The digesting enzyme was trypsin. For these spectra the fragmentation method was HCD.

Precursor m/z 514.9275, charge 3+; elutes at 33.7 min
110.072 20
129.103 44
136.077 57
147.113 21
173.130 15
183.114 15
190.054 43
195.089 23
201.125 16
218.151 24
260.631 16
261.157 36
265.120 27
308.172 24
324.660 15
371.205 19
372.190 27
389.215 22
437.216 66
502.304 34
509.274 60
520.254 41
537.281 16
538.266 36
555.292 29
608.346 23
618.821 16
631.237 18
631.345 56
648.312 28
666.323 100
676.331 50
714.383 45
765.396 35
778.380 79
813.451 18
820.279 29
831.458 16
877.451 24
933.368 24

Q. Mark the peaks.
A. 147.11 y1; 261.16 y2; 389.22 y3; 502.30 y4; 631.35 y5; 778.38 y6; 877.45 y7; 195.09 b2; 308.17 b3; 437.22 b4; 538.27 b5; 666.32 b6; 765.40 b7; 129.10 y1-H2O; 371.21 y3-H2O; 372.19 y3-NH3; 714.38 y6-CH4SO; 813.45 y7-CH4SO; 520.25 b5-H2O; 260.63 b5-H2O^2; 648.31 b6-H2O; 324.66 b6-H2O^2; 110.07 imm H

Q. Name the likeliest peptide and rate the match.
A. HGLETQVM[+15.9949]ELQNK
Assignment confidence: 0.99

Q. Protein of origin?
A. Cingulin (CGN, Q9P2M7), residues 439 to 451.